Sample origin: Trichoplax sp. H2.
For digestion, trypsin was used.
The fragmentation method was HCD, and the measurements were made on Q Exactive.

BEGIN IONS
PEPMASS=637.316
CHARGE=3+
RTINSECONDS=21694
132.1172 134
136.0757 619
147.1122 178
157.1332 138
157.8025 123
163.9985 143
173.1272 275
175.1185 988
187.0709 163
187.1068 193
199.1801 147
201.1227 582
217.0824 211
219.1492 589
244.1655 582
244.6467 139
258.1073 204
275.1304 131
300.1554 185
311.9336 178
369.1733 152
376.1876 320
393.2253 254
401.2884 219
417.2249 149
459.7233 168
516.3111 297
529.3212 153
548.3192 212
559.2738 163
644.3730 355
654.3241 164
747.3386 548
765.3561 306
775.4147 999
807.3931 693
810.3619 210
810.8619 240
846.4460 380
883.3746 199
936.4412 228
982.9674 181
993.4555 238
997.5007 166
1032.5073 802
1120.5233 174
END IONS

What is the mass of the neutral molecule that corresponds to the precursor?
First m/z − 1.00728, then × 3: 1908.926 Da.

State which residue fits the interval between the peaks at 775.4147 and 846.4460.
Taking the difference yields 71.0313, in agreement with alanine (A), residue mass 71.0371.

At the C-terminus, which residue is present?
That is arginine (R).

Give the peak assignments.
y1 +R: 175.1185
y3 +LL: 401.2884
y4 +D: 516.3111
y5 +Q: 644.3730
y6 +M: 775.4147
y7 +A: 846.4460
y9 +DA: 1032.5073
b6: 765.3561
b8 +ID: 993.4555
b6-H2O: 747.3386
b10-H2O²⁺: 559.2738
internal DA: 187.0709
internal ES: 217.0824
internal DAA: 258.1073
internal IDA: 300.1554
Y immonium: 136.0757

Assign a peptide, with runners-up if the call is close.
YRESQTIDAAMQDLLR (90%)

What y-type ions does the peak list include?
y1, y3, y4, y5, y6, y7 and y9.